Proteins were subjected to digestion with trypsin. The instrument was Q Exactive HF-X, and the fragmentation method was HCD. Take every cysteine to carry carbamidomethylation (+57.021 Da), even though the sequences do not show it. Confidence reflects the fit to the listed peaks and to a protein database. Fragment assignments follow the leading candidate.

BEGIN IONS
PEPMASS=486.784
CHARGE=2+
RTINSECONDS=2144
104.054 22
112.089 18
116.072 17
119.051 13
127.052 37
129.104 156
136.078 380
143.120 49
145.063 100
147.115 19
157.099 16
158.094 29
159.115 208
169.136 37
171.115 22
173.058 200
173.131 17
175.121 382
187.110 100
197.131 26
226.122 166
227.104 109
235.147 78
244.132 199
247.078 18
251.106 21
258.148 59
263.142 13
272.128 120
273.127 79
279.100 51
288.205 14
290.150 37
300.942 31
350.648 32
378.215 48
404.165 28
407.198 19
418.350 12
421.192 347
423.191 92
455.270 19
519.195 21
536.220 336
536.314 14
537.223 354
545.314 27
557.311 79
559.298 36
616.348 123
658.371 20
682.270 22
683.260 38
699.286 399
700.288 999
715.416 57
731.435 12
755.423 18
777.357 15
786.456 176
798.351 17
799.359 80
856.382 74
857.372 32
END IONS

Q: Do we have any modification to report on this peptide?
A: No, none.

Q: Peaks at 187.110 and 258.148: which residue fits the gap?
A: The interval measures 71.038 and matches alanine (A), residue mass 71.037.

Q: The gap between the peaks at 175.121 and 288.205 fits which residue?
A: A gap of 113.084 fits leucine or isoleucine (L/I), residue mass 113.084.

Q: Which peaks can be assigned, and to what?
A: 175.121 = y1, 288.205 = y2, 545.314 = y4, 616.348 = y5, 715.416 = y6, 786.456 = y7, 187.110 = b2, 258.148 = b3, 158.094 = y1-NH3, 159.115 = a2, 112.089 = immonium R-NH3

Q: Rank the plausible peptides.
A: SVAVAQELR
Confidence: very strong, 99%